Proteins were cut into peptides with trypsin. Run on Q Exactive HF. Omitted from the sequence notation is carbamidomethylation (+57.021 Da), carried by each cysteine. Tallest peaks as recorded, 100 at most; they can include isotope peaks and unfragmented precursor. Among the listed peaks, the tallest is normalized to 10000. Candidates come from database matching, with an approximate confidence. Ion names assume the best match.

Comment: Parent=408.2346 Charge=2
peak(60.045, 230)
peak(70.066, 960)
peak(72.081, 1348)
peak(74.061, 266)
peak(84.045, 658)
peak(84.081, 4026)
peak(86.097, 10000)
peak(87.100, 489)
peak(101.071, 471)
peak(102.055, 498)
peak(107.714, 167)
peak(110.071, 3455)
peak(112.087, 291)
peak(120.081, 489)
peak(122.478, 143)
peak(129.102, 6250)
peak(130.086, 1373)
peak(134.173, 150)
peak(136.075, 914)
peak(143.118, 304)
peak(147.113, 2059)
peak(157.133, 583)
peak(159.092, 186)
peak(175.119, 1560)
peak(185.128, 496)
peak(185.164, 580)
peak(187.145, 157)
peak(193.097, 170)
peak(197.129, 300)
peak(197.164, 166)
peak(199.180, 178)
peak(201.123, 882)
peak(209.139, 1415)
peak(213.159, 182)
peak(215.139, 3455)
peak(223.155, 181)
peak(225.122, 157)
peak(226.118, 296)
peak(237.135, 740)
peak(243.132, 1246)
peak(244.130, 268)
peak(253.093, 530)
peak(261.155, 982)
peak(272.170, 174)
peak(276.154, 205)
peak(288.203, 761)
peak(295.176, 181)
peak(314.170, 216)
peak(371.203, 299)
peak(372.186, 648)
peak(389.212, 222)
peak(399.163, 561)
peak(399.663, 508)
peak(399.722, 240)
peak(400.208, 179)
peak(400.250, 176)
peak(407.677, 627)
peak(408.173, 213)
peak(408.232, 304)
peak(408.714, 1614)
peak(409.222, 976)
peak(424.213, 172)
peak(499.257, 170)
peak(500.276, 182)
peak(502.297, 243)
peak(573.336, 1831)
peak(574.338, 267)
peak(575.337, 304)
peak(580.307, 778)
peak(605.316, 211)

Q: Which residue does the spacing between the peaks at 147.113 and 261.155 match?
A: The gap comes to 114.042. The residue that fits is asparagine (N), residue mass 114.043.

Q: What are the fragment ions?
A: y1 +K (147.113) | y2 +N (261.155) | y3 +Q (389.212) | y4 +L (502.297) | y5 +A (573.336) | b2 +LE (243.132) | b3 +A (314.170) | y1-H2O (129.102) | y1-NH3 (130.086) | y2-NH3 (244.130) | y3-H2O (371.203) | y3-NH3 (372.186) | b2-H2O (225.122) | a2 (215.139) | prec-NH3^2 (399.722) | prec^2 (408.232) | internal-AL-CO (157.133) | internal-AL (185.128) | imm(E-H2O) (84.045) | imm(K-NH3) (84.081) | imm(L/I) (86.097) | imm(Q) (101.071) | imm(E) (102.055) | imm(L/I) iso1 (87.100) | y5 iso1 (574.338)

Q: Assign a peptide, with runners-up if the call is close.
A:
* LEALQNK [0.95]

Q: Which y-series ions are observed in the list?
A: y1, y2, y3, y4 and y5.

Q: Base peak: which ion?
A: m/z: 86.097 | Ion: imm(L/I) | Description: the immonium ion of leucine or isoleucine